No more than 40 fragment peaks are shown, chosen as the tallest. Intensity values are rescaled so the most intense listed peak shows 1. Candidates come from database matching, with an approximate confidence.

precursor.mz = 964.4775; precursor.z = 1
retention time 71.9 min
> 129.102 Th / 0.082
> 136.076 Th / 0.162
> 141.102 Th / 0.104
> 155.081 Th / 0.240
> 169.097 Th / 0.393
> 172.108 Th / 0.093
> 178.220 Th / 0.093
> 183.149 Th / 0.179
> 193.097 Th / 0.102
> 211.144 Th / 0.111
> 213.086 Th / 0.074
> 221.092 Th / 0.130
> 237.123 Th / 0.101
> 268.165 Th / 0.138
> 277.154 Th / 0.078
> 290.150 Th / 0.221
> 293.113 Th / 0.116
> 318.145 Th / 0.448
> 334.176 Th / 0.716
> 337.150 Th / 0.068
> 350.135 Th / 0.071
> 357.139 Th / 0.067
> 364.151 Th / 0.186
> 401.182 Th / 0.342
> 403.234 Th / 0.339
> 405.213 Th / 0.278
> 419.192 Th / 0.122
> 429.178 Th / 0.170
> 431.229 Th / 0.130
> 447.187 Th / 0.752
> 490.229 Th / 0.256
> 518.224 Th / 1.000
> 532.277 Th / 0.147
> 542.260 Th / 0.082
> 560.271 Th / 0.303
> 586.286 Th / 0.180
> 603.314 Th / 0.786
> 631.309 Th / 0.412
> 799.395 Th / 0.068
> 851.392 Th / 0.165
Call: LPGYEAPAF, probability 99%
Formula: C47H65N9O13
Precursor error: +0.0 ppm
Explained intensity: 69%
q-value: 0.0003
Organism: Homo sapiens
Measured neutral mass: 963.470 Da
Interpreted peaks:
int. PGYEA: 518.224
a(6)+: 603.314
int. PGYE: 447.187
y(3)+: 334.176
int. PGY: 318.145
b(6)+: 631.309
a(4)+: 403.234
b(5)+: 560.271
y(4)+: 405.213
int. YEA: 364.151
a(2)+: 183.149
y(8)+: 851.392
Y immonium: 136.076
a(5)+: 532.277
b(3)+: 268.165
b(4)+: 431.229
b(2)+: 211.144
y(2)+: 237.123
b(5)-H2O+: 542.260
int. GYE: 350.135
b(8)+: 799.395

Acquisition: The sample material stems from Homo sapiens. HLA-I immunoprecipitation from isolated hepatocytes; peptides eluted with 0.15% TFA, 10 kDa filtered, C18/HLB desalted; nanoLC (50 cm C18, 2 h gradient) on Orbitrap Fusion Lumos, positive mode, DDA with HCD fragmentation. Recorded for this sample: extract: HLA-I bound peptides (immunoprecipitation). These peptides were analyzed without prior protease digestion. Instrument = Orbitrap Fusion Lumos; fragmentation = HCD.